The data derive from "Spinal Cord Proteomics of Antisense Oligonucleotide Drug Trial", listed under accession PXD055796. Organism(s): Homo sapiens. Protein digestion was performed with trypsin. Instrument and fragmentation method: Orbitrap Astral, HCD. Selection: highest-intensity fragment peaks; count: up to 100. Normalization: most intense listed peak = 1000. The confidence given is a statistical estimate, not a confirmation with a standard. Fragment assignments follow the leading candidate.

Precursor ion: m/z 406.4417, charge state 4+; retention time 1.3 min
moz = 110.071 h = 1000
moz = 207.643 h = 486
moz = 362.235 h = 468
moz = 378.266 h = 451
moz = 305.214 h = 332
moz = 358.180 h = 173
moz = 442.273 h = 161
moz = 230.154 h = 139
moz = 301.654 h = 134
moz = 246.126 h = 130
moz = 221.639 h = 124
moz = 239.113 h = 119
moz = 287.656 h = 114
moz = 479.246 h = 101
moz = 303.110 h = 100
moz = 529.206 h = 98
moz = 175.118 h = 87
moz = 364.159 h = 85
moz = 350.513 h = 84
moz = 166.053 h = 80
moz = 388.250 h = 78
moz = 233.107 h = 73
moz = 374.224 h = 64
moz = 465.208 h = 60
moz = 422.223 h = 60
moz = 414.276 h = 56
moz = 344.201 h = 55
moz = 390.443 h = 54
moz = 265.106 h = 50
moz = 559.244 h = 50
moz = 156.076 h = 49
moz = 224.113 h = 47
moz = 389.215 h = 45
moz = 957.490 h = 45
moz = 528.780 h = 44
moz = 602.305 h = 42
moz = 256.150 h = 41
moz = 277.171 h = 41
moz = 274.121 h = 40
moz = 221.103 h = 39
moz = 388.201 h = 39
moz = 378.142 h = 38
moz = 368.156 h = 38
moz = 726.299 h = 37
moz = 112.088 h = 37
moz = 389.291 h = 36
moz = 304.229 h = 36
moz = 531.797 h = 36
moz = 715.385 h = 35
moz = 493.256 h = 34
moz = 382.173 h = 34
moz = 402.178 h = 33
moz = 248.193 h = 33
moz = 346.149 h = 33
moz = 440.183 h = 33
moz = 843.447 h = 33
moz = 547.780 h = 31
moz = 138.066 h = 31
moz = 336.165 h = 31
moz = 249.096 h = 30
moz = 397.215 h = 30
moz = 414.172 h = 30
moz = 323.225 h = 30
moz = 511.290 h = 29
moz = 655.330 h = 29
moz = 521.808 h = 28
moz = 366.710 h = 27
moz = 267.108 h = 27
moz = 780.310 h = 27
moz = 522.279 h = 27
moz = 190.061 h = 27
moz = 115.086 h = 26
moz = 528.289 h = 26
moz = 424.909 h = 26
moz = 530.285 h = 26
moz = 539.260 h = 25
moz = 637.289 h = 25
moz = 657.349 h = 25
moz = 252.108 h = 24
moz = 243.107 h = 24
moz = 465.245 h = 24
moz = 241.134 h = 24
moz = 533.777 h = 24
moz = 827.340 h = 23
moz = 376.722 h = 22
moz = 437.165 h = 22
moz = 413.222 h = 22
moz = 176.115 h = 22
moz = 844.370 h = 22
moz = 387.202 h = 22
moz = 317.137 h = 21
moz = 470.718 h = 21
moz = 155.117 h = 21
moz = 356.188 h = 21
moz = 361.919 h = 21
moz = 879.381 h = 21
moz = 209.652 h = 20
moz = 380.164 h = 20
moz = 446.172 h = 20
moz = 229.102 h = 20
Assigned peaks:
110.071 → imm(H)
166.053 → y1
221.639 → b1^2+
233.107 → y4-CH4SO^2+
239.113 → y2-CH4SO
265.106 → y4^2+
301.654 → b2^2+
303.110 → y2
305.214 → whole tag
346.149 → internal-HPE-H2O
364.159 → internal-HPE
368.156 → y3-CH4SO
380.164 → internal-QNH
390.443 → prec-CH4SO^4+
402.178 → internal-C[Carbamidomethyl]LQ
413.222 → b4-H2O^2+
414.276 → a1
422.223 → b4^2+
442.273 → b1
446.172 → y7-NH3^2+
465.208 → y4-CH4SO
479.246 → b5^2+
529.206 → y4
539.260 → b6-NH3^2+
547.780 → b6^2+
602.305 → b2
715.385 → b3
780.310 → y6
843.447 → b4
844.370 → y7-CH4SO
957.490 → b5
Peptide call: [TMTpro]-HC[Carbamidomethyl]LQNHPEHM[Oxidation], 0.99
Calculated mass: 1621.7414 Da
Share of listed intensity explained: 44%
Backbone bonds with an ion: 8 of 9
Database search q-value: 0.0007
Protein match: Glycerol-3-phosphate dehydrogenase [NAD(+)], cytoplasmic (GPD1, P21695)
Protein positions: 340-349
Protein's organism: Homo sapiens